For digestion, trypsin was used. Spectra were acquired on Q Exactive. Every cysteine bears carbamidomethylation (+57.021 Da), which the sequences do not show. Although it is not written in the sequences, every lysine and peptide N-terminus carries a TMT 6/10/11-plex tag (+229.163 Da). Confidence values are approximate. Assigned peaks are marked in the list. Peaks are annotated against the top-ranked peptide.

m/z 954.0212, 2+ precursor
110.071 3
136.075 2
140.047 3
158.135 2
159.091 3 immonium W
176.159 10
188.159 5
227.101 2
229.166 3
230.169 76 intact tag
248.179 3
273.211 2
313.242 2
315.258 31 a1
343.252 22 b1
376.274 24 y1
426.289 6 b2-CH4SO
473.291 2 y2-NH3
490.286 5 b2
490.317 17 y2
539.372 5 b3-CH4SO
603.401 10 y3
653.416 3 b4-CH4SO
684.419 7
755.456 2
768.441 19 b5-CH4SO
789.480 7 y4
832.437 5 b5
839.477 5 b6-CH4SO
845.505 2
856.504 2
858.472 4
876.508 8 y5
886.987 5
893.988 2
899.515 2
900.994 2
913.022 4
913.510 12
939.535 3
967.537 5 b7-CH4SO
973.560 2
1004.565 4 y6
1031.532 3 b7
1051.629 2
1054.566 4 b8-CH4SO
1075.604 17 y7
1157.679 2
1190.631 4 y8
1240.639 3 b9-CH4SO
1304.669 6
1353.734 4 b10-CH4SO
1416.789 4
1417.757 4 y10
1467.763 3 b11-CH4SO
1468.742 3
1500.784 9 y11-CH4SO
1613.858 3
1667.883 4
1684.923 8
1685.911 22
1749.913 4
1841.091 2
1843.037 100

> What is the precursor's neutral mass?
Using (m/z − 1.00728) × 2, the mass is 1906.028 Da.

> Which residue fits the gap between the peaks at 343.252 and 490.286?
They sit 147.034 apart, and that matches methionine (M) with oxidation (residue mass 147.035).

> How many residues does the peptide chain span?
It contains 12 residues.

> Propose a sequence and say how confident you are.
#1 IM[Oxidation]LNDAQSWLNK (prob. 0.99)

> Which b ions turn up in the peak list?
b1, b2, b5 and b7.

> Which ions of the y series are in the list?
y1, y2, y3, y4, y5, y6, y7, y8 and y10.

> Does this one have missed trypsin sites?
Count: 0.

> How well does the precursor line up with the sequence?
The theoretical m/z is 954.0267, which gives an error of -5.7 ppm.